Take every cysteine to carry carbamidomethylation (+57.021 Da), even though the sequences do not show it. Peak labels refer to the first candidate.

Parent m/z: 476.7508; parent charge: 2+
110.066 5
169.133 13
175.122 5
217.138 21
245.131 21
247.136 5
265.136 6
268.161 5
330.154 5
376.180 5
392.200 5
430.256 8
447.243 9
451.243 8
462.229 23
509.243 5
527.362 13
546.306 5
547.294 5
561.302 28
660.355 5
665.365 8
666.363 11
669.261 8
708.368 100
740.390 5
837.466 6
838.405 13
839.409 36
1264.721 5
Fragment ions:
175.122 → y1
217.138 → a2
245.131 → b2
392.200 → b3
462.229 → y4
561.302 → y5
708.368 → y6
839.409 → y7
Call: IMFVEASR (high)
Mods: none
Elemental formula: C42H69N11O12S
Calculated mass: 951.4848 Da
Precursor error: +2.4 ppm
Explained intensity: 60%
Bonds covered: 5 of 7
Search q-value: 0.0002
Taxon: Mus musculus
Observed mass: 951.487 Da

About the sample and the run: Taxonomy: Mus musculus. Cleavage enzyme: trypsin. The measurements were made on TripleTOF 5600.